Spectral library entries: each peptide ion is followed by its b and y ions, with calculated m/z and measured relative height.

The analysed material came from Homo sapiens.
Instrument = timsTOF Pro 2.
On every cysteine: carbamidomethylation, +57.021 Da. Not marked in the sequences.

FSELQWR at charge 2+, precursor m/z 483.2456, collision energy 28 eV
mz 235.108 intens 32.0 "b_2"
mz 361.198 intens 19.6 "y_2"
mz 364.150 intens 22.7 "b_3"
mz 477.234 intens 12.4 "b_4"
mz 489.257 intens 19.4 "y_3"
mz 602.341 intens 39.5 "y_4"
mz 731.383 intens 44.6 "y_5"
mz 818.416 intens 100.0 "y_6"

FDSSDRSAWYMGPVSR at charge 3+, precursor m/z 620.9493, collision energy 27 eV
mz 258.150 intens 46.3 "y_5^2"
mz 263.103 intens 35.1 "b_2"
mz 350.135 intens 31.8 "b_3"
mz 361.219 intens 26.6 "y_3"
mz 405.202 intens 20.6 "y_7^2"
mz 458.272 intens 44.8 "y_4"
mz 498.242 intens 56.1 "y_8^2"
mz 515.294 intens 100.0 "y_5"
mz 526.725 intens 29.9 "b_9^2"
mz 533.761 intens 29.0 "y_9^2"
mz 608.257 intens 87.8 "b_10^2"
mz 646.334 intens 43.9 "y_6"
mz 655.327 intens 29.9 "y_11^2"
mz 673.777 intens 27.6 "b_11^2"
mz 702.288 intens 40.6 "b_12^2"
mz 708.295 intens 25.7 "b_6"
mz 712.841 intens 10.3 "y_12^2"
mz 756.357 intens 39.7 "y_13^2"
mz 795.327 intens 21.5 "b_7"
mz 799.873 intens 69.1 "y_14^2"
mz 800.348 intens 39.7 "b_14^2"
mz 809.397 intens 39.3 "y_7"
mz 843.865 intens 31.3 "b_15^2"
mz 857.386 intens 52.3 "y_15^2"
mz 866.364 intens 33.6 "b_8"
mz 995.477 intens 37.4 "y_8"
mz 1052.443 intens 29.4 "b_9"
mz 1215.506 intens 35.1 "b_10"
mz 1346.547 intens 23.8 "b_11"
mz 1403.568 intens 24.3 "b_12"

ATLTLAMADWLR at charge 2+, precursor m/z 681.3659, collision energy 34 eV
mz 286.176 intens 28.7 "b_3"
mz 387.224 intens 21.1 "b_4"
mz 474.282 intens 14.0 "y_3"
mz 500.308 intens 36.2 "b_5"
mz 571.345 intens 9.8 "b_6"
mz 589.309 intens 23.8 "y_4"
mz 660.346 intens 31.7 "y_5"
mz 702.385 intens 18.1 "b_7"
mz 773.423 intens 9.8 "b_8"
mz 791.387 intens 34.7 "y_6"
mz 862.424 intens 100.0 "y_7"
mz 975.508 intens 56.6 "y_8"
mz 1074.529 intens 10.2 "b_10"
mz 1076.556 intens 27.2 "y_9"
mz 1189.640 intens 20.4 "y_10"